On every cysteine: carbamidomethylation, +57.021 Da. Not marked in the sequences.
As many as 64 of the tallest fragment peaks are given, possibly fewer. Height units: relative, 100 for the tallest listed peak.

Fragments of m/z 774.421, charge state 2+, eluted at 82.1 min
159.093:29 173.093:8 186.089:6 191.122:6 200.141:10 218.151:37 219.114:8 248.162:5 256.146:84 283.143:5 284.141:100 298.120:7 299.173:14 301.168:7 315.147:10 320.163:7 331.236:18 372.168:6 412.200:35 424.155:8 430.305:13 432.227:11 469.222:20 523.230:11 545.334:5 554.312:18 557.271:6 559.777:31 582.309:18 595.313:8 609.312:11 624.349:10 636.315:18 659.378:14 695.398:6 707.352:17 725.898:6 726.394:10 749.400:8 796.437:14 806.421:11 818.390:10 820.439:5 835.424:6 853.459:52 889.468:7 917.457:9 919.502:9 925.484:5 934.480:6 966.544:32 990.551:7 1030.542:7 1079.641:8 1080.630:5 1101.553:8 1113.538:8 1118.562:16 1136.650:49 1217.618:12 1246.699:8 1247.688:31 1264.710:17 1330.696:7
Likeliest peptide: PWQGLIGHNDVLAK (confidence 0.99)
Formula: C71H110N20O19
Monoisotopic mass: 1546.8256 Da
Matched intensity: 74%
Backbone bonds with an ion: 12 of 13
Taxon: Bombyx mori
Peak assignments: 159.093: Imm-W, 186.089: QG internal, 200.141: y2-H2O, 218.151: y2, 256.146: a2, 284.141: b2, 299.173: QGL internal, 315.147: WQ internal, 331.236: y3, 372.168: WQG internal, 412.200: b3, 430.305: y4, 469.222: b4, 545.334: y5, 554.312: a5, 559.777: b10²⁺, 582.309: b5, 609.312: b11²⁺, 624.349: y12-NH3²⁺, 659.378: y6, 695.398: b6, 725.898: y13²⁺, 726.394: y13²⁺+i, 796.437: y7, 853.459: y8, 889.468: b8, 966.544: y9, 1136.650: y11, 1217.618: b11, 1246.699: y12-H2O, 1247.688: y12-NH3, 1264.710: y12, 1330.696: b12

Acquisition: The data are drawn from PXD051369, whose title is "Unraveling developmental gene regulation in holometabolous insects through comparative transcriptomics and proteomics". Organism of origin: Bombyx mori. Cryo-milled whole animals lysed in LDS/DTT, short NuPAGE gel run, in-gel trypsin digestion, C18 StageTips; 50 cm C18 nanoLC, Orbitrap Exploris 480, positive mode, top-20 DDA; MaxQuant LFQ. Conditions of this sample: material: whole animal; time: egg, freshly laid (white); stage: egg. Protein cleavage by trypsin. Instrument and fragmentation method: Orbitrap Exploris 480, HCD.